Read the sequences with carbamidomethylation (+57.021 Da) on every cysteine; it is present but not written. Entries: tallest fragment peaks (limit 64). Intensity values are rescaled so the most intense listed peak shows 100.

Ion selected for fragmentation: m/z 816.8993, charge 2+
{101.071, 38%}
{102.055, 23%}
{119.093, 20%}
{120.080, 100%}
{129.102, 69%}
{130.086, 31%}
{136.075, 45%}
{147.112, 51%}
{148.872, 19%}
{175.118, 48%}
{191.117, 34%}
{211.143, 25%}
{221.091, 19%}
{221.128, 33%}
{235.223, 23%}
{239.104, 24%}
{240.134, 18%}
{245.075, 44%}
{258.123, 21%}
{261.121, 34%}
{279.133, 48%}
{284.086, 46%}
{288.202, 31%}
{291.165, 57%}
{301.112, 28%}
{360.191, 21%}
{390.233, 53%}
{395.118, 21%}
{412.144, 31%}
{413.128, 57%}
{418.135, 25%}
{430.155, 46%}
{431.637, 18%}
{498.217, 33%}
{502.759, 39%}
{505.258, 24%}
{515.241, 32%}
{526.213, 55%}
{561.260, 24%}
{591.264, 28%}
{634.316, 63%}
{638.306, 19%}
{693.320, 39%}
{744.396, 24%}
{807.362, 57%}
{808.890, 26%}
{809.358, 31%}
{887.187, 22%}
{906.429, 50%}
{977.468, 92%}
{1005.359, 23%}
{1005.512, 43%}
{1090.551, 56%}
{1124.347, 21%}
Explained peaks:
m/z 147.112: y1 +K
m/z 291.165: y3 +SG
m/z 390.233: y4 +V
m/z 505.258: y5 +D
m/z 693.320: y7 +GM
m/z 807.362: y8 +N
m/z 906.429: y9 +V
m/z 977.468: y10 +A
m/z 1090.551: y11 +L
m/z 301.112: b3 +QGD
m/z 430.155: b4 +E
m/z 129.102: y1-H2O
m/z 130.086: y1-NH3
m/z 284.086: b3-NH3
m/z 412.144: b4-H2O
m/z 413.128: b4-NH3
m/z 526.213: b5-NH3
m/z 638.306: b6-H2O
m/z 101.071: a1
m/z 245.075: DE internal
m/z 418.135: NGMD internal
m/z 102.055: immonium E
Peptide candidates:
  QGDEILAVNGMDVSGK - 99%
PTMs: none
Formula: C67H113N19O26S
Theoretical neutral mass: 1631.7825 Da
Mass error: +1.0 ppm
Bond coverage: 11 of 15
Neutral mass: 1631.784 Da
Order not shown by the fragments: Q1-D3, G10-M11, S14-G15

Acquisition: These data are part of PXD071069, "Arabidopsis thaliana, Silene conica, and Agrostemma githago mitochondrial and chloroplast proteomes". The study asks how loss of mitochondrial tRNA and ribosomal protein genes has reshaped the mitochondrial translation machinery, by comparing proteomes of purified mitochondria, purified chloroplasts and total leaf tissue across flowering plants with different mitochondrial gene content. Two biological replicates were taken per species and sample type. This subset holds the Arabidopsis thaliana purified chloroplast replicates. Digestion protease: trypsin. Instrument = Q Exactive HF; fragmentation = HCD.